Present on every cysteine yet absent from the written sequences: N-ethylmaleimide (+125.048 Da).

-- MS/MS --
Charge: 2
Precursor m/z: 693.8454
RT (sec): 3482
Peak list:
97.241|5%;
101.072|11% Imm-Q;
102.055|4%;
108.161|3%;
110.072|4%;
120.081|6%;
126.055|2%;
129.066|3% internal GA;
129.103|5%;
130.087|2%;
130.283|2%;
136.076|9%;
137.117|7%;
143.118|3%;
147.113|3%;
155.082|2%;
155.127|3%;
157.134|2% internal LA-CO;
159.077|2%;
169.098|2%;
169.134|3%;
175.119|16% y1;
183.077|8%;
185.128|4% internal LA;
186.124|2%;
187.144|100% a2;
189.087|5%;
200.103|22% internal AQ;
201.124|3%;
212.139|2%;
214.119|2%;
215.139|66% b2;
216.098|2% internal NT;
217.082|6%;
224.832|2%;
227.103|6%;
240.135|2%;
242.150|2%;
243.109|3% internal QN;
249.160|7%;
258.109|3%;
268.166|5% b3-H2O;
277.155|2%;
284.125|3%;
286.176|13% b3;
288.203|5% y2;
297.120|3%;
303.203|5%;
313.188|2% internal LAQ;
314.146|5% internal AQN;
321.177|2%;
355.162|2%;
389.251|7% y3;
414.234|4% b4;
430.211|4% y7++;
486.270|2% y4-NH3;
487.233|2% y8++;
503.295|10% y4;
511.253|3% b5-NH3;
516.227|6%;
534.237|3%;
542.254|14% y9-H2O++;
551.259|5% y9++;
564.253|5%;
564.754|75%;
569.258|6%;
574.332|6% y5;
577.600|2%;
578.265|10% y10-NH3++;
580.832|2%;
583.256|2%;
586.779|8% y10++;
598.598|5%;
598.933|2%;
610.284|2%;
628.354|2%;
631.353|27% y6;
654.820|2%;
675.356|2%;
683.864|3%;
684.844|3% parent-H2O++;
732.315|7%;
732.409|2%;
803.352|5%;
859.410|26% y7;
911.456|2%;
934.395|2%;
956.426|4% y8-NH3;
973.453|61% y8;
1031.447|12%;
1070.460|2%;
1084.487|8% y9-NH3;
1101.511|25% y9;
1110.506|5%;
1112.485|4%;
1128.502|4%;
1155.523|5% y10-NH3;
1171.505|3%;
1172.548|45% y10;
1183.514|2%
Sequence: TLAQNCGANTIR
Probability correct: 0.99
Other contenders: nothing close
Elemental formula: C56H95N19O20S | Bonds covered: 10 of 11 | Protein match: T-complex protein 1 subunit gamma (CCT3, P48605) | Location: 446-457 | Species: Drosophila melanogaster | Neutral mass: 1385.676 Da

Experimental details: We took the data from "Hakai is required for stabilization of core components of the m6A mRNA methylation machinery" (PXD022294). Species: Drosophila melanogaster. Recorded for this sample: strain: S2R+; material: cells; silac mix: Hakai knockdown (heavy) vs lacZ control knockdown (light), forward. Peptides were produced with trypsin as the protease. The mass spectrometer used was Q Exactive Plus, with HCD as the fragmentation method.